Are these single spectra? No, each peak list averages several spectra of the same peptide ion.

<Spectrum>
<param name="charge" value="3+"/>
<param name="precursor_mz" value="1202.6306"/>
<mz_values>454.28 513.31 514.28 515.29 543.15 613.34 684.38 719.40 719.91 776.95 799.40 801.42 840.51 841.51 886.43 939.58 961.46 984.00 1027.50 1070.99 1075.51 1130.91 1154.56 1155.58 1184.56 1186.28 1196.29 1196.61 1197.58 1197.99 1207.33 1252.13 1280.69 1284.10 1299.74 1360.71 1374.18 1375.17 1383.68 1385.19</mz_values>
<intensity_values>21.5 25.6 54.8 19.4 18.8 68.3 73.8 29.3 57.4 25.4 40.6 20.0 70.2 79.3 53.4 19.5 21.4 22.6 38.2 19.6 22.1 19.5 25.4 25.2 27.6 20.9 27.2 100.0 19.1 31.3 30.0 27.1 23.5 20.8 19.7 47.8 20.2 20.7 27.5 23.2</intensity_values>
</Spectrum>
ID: TLVEAVADSC(+57.02)PEAFIHIISNPVN(+0.98)STVPIAAEVLK [0.50] or TLVEAVADSC(+57.02)PEAFIHIISN(+0.98)PVNSTVPIAAEVLK [0.40]
Localization is not certain.
Annotated peaks (best match): 514.28: b5+, 515.29: b5+ 13C, 613.34: b6+, 684.38: b7+, 719.91: y14++, 776.95: y15++, 799.40: b8+, 840.51: y8+, 886.43: b9+, 939.58: y9+, 984.00: b18++, 1027.50: b19++, 1075.51: b20-H2O++, 1196.61: prec-H2O+++, 1280.69: y24++, 1360.71: y25++, 1375.17: b26-NH3++, 1383.68: b26++

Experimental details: The sample originates from Zea mays. Fragment ions were generated by CID.